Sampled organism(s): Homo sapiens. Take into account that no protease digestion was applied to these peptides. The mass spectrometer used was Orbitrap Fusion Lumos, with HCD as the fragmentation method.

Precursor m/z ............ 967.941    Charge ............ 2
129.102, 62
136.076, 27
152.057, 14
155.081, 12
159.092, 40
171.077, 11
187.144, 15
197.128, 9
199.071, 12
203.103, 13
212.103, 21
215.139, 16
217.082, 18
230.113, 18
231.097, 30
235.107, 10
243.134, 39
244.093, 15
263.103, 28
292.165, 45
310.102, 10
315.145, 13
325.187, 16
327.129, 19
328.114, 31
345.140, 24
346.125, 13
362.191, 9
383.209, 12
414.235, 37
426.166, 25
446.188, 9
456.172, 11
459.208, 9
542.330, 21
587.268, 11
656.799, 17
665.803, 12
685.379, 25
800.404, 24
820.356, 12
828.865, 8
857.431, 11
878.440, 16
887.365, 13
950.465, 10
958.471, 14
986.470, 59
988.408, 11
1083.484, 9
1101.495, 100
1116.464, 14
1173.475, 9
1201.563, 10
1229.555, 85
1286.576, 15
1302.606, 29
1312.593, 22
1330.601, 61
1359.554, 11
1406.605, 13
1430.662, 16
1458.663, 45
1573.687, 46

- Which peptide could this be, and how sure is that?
    LTWQRDGEDQTQDTEL, 99%

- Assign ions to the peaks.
  159.092 is immonium W | 187.144 is a(2) | 197.128 is b(2)-18 | 199.071 is int(DT-18) | 203.103 is int(TE-28) | 212.103 is int(QT-18) | 215.139 is b(2) | 217.082 is int(DT) | 230.113 is int(QT) | 231.097 is int(TE) | 243.134 is y(2)-18 | 244.093 is int(DQ) | 315.145 is int(WQ) | 327.129 is int(DQT-18) | 328.114 is int(DTE-18) | 345.140 is int(DQT) | 346.125 is int(DTE) | 362.191 is y(3) | 383.209 is b(3)-18 | 446.188 is int(TQDT) | 459.208 is y(4)-18 | 587.268 is y(5)-18 | 656.799 is b(11)-18^2 | 665.803 is b(11)^2 | 685.379 is b(5) | 800.404 is b(6) | 828.865 is b(14)-18^2 | 857.431 is b(7) | 958.471 is a(8) | 986.470 is b(8) | 1083.484 is b(9)-18 | 1101.495 is b(9) | 1201.563 is a(10) | 1229.555 is b(10) | 1302.606 is a(11) | 1312.593 is b(11)-18 | 1330.601 is b(11) | 1406.605 is y(12) | 1430.662 is a(12) | 1458.663 is b(12) | 1573.687 is b(13)

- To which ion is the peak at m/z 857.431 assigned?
  The peak at m/z 857.431 comes from b(7), that is, the first 7 residues (LTWQRDG), charge 1+.

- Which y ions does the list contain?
  y3 and y12.